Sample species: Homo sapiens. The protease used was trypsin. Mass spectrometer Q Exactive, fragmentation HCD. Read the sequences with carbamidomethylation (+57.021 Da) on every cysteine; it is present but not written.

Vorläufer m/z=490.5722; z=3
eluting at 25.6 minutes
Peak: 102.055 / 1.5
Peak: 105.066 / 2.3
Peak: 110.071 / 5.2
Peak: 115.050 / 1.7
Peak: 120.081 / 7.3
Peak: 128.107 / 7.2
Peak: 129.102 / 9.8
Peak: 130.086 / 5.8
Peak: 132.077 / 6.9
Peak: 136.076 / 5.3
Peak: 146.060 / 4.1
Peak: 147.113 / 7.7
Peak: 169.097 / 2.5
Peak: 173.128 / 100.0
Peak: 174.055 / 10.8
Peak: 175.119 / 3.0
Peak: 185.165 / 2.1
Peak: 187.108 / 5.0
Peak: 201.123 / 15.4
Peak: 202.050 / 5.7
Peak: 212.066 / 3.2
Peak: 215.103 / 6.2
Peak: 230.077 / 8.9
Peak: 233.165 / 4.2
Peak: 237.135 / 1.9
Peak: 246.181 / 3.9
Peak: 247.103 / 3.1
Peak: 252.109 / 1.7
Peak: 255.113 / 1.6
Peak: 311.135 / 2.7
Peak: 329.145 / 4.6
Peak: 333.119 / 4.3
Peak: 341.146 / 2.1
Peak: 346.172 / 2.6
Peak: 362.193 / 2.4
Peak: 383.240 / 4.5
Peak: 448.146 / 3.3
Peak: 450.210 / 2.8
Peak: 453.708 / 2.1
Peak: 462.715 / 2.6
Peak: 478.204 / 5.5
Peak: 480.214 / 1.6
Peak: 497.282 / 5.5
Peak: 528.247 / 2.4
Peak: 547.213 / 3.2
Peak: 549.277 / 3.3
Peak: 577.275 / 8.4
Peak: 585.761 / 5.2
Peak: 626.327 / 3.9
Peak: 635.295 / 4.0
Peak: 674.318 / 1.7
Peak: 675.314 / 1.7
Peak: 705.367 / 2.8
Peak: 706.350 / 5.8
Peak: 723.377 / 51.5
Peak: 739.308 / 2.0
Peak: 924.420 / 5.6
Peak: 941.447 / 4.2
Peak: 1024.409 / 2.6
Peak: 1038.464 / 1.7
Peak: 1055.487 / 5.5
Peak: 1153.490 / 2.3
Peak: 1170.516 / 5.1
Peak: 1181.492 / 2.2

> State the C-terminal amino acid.
That is lysine (K).

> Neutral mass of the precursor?
First m/z − 1.00728, then × 3: 1468.695 Da.

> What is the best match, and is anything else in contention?
SIVDNW(diox)PENHVK (90%)

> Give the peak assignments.
E immonium 102.055, H immonium 110.071, y1-H2O 129.102, y1-NH3 130.086, y1 147.113, a2 173.128, VD-CO internal 187.108, b2 201.123, VD internal 215.103, DN internal 230.077, HV internal 237.135, y2 246.181, NH internal 252.109, VDN internal 329.145, NW(diox) internal 333.119, PEN internal 341.146, y6²⁺ 362.193, y3 383.240, DNW(diox) internal 448.146, y7-NH3²⁺ 462.715, PENH internal 478.204, y4 497.282, y8²⁺ 528.247, VDNW(diox) internal 547.213, PENHV internal 577.275, y9²⁺ 585.761, y5 626.327, y10²⁺ 635.295, y6-H2O 705.367, y6-NH3 706.350, y6 723.377, y7-NH3 924.420, y7 941.447, y8-NH3 1038.464, y8 1055.487, y9-NH3 1153.490, y9 1170.516

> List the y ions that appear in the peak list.
y1, y2, y3, y4, y5, y6, y7, y8, y9 and y10.

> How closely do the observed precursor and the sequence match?
m/z (calc) = 490.5722; error = +0.1 ppm.

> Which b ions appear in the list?
b2.